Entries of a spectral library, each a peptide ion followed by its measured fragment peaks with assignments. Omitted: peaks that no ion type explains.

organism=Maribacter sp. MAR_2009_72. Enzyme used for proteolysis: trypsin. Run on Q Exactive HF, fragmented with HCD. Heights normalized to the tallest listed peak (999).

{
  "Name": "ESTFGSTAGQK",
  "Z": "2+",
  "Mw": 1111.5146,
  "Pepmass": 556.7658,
  "mz_values": [84.081,120.080,129.102,130.087,147.113,217.082,300.120,403.229,504.275,591.307,648.332,795.394,896.441],
  "intensity_values": [564,743,560,110,270,181,215,185,186,240,999,409,217],
  "ion": ["imm. K-NH3","imm. F","y1-H2O","y1-NH3","y1","b2","b3-H2O","y4","y5","y6","y7","y8","y9"]
}
Probability correct: 99%

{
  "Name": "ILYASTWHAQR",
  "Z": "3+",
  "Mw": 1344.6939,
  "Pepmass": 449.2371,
  "mz_values": [101.071,110.071,136.076,159.091,175.119,199.181,227.175,374.215,443.219,478.737,511.275,697.357,798.398,885.436,956.461],
  "intensity_values": [123,478,999,112,215,479,117,199,109,147,218,151,138,270,133],
  "ion": ["imm. Q","imm. H","imm. Y","imm. W","y1","a2","b2","y3","y7^2","y8^2","y4","y5","y6","y7","y8"]
}
Probability correct: 99%